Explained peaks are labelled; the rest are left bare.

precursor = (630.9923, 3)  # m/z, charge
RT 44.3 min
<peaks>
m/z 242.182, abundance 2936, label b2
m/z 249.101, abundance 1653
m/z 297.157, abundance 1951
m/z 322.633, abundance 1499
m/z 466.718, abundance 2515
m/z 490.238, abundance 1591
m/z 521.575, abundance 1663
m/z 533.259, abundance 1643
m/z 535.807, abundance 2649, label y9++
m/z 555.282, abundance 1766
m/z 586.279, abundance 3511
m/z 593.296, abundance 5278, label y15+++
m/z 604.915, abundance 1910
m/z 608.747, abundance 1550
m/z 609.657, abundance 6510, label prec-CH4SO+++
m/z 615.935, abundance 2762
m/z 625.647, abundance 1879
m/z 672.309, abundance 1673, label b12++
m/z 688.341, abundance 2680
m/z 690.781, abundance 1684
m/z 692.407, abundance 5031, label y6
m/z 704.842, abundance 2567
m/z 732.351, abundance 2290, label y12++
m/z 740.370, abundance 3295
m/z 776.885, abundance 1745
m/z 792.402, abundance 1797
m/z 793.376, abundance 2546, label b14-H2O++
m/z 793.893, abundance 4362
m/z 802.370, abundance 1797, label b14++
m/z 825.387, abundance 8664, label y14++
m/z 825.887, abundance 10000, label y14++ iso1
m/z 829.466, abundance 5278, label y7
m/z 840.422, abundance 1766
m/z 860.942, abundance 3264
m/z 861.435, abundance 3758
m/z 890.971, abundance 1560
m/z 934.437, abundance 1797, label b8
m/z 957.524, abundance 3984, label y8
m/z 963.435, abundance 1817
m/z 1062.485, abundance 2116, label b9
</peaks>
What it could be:
1) LKGEMM[+15.9949]DLQHGSLFLR (confidence 60%)
2) LKGEM[+15.9949]MDLQHGSLFLR (confidence 35%)
Source protein: L-lactate dehydrogenase A chain (LDHA, P00338)
Protein positions: 58-73
Precursor neutral mass: 1889.955 Da

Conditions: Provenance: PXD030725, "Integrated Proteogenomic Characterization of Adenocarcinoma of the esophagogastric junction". Species sampled: Homo sapiens. Tissue ground under liquid nitrogen, lysed, TCA precipitated, trypsin digested; phosphopeptides enriched by IMAC; nanoElute reversed-phase gradient, timsTOF Pro in PASEF mode. Experimental condition: material: esophagogastric junction tissue. The proteins were cleaved with trypsin.